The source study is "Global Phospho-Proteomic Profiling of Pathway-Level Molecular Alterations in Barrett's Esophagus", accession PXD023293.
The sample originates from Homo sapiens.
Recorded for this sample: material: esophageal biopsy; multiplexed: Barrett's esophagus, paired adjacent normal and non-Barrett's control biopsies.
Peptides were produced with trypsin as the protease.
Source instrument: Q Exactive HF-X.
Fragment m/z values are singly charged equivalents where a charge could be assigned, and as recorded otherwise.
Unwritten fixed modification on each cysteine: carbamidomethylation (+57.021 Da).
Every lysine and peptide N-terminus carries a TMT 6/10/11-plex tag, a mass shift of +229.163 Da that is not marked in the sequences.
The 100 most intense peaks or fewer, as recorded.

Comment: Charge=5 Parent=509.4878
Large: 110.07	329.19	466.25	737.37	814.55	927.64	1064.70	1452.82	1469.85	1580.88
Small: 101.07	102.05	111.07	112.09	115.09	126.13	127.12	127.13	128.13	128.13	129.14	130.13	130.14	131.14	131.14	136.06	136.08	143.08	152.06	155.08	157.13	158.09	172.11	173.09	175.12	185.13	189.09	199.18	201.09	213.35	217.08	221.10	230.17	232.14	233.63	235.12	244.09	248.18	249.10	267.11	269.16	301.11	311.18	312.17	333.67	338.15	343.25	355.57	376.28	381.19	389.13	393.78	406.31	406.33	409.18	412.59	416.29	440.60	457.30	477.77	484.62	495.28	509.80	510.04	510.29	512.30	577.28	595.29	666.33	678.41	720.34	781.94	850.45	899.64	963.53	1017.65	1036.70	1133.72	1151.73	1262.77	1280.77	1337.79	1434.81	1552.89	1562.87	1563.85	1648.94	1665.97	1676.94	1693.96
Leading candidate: INKLHSEGDQLLAAEHPGR (0.99)
Chemical formula: C105[13C]8H185N31[15N]2O33
Theoretical neutral mass: 2542.4022 Da
Precursor error: +0.2 ppm
Backbone bonds with an ion: 18 of 18
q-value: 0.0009
Protein's organism: Homo sapiens
Neutral mass: 2542.403 Da
Assignments: 175.12 = y1, 232.14 = y2, 329.19 = y3, 466.25 = y4, 233.63 = y4(2+), 595.29 = y5, 666.33 = y6, 333.67 = y6(2+), 737.37 = y7, 850.45 = y8, 963.53 = y9, 343.25 = b1, 457.30 = b2, 814.55 = b3, 927.64 = b4, 1064.70 = b5, 355.57 = b5(3+), 1151.73 = b6, 1280.77 = b7, 1337.79 = b8, 1452.82 = b9, 1580.88 = b10, 1693.96 = b11, 158.09 = y1-NH3, 311.18 = y3-H2O, 312.17 = y3-NH3, 720.34 = y7-NH3, 1133.72 = b6-H2O, 1262.77 = b7-H2O, 1434.81 = b9-H2O, 1562.87 = b10-H2O, 781.94 = b10-H2O(2+), 1676.94 = b11-NH3, 899.64 = a4, 1036.70 = a5, 1552.89 = a10, 1665.97 = a11, 115.09 = internal-AA-CO, 143.08 = internal-AA, 155.08 = internal-PG, 157.13 = internal-LA-CO, 173.09 = internal-AE-CO, 185.13 = internal-LA, 189.09 = internal-SE-CO, 201.09 = internal-AE, 217.08 = internal-SE, 235.12 = internal-HP, 244.09 = internal-DQ, 249.10 = internal-EH-H2O, 267.11 = internal-EH, 301.11 = internal-GDQ, 338.15 = internal-AEH, 389.13 = internal-SEGD, 409.18 = internal-AAEH, 101.07 = imm(Q), 102.05 = imm(E), 110.07 = imm(H), 112.09 = imm(R-NH3), 230.17 = whole tag, 126.13 = reporter, 127.12 = reporter, 127.13 = reporter, 128.13 = reporter, 128.13 = reporter, 129.14 = reporter, 130.13 = reporter, 130.14 = reporter, 131.14 = reporter, 131.14 = reporter, 111.07 = imm(H) isotope